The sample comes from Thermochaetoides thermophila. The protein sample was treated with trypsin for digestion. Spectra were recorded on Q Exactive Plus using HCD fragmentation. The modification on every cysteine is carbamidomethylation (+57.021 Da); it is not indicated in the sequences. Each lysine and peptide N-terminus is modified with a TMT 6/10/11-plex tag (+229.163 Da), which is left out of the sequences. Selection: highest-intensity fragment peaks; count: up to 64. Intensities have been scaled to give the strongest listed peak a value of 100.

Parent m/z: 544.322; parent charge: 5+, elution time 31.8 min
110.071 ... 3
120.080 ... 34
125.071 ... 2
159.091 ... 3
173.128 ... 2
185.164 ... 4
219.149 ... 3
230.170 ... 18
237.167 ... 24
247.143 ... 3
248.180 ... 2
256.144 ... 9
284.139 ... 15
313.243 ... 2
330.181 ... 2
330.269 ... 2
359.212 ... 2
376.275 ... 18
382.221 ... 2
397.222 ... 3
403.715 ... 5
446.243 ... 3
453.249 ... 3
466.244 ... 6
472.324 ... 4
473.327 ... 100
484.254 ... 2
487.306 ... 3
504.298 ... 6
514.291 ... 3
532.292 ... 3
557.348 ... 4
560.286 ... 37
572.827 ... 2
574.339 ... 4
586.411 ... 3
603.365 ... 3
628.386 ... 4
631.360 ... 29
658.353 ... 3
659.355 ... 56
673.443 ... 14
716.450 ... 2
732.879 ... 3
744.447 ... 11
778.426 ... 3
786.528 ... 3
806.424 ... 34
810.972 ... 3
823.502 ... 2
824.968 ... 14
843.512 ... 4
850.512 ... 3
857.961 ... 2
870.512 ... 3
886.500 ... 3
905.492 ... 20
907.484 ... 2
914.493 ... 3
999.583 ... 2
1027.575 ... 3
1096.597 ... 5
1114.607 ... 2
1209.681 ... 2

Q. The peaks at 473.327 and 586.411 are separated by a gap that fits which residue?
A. The step is 113.084; leucine or isoleucine (L/I) has residue mass 113.084 and matches it.

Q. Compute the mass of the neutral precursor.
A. The m/z less the proton mass (1.00728), all multiplied by 5, is 2716.574 Da.

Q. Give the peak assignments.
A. 376.275 [y1 +K]; 473.327 [y2 +P]; 237.167 [y2^2]; 586.411 [y3 +L]; 673.443 [y4 +S]; 786.528 [y5 +I]; 850.512 [y11^2]; 359.212 [b1 +E]; 446.243 [b2 +S]; 560.286 [b3 +N]; 659.355 [b4 +V]; 806.424 [b5 +F]; 905.492 [b6 +V]; 824.968 [b11^2]; 532.292 [a3]; 631.360 [a4]; 778.426 [a5]; 219.149 [internal-VF-CO]; 247.143 [internal-VF]; 256.144 [internal-PW-CO]; 284.139 [internal-PW]; 397.222 [internal-PWI]; 484.254 [internal-PWIS]; 487.306 [internal-EK]; 574.339 [internal-SEK]; 120.080 [immonium F]; 159.091 [immonium W]; 230.170 [tag ion]

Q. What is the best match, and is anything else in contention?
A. ESNVFVIGSEKPWISLPK - secure

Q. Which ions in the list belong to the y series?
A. y1, y2, y3, y4, y5 and y11.

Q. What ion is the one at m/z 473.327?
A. Assignment for m/z 473.327: y2, i.e. the last 2 residues (PK), charge 1+.